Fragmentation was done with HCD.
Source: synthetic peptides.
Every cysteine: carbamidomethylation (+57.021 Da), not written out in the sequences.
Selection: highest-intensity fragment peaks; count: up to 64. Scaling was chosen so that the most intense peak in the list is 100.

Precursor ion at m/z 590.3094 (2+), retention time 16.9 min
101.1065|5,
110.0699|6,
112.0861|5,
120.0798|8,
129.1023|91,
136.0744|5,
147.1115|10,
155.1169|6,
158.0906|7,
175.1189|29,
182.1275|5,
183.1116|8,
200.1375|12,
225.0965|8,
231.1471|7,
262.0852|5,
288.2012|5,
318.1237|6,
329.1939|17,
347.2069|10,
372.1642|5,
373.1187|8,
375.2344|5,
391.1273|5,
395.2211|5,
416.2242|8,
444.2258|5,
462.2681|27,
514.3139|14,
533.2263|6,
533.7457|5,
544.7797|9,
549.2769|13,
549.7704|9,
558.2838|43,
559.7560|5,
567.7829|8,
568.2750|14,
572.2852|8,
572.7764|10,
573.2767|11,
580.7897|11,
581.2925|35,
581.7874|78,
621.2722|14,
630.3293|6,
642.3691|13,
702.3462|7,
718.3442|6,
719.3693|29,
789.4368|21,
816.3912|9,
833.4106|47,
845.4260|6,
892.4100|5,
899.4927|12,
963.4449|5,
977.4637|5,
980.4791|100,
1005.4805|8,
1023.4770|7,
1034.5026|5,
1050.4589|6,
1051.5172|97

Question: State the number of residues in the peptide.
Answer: Peptide length = 10 residues.

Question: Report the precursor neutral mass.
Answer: 1178.604 Da, i.e. (m/z − 1.00728) × 2.

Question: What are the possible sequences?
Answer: KAFNQESSLR, 0.99

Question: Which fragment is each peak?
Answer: 101.1065: a1, 112.0861: Imm-R-NH3, 120.0798: Imm-F, 158.0906: y1-NH3, 175.1189: y1, 182.1275: b2-H2O, 183.1116: b2-NH3, 200.1375: b2, 288.2012: y2, 329.1939: b3-H2O, 347.2069: b3, 375.2344: y3, 444.2258: b4-NH3, 462.2681: y4, 572.2852: b5-NH3, 581.7874: prec-NH3 2+, 702.3462: y6-NH3, 718.3442: b6, 719.3693: y6, 816.3912: y7-NH3, 833.4106: y7, 892.4100: b8, 963.4449: y8-NH3, 980.4791: y8, 1005.4805: b9, 1034.5026: y9-NH3, 1051.5172: y9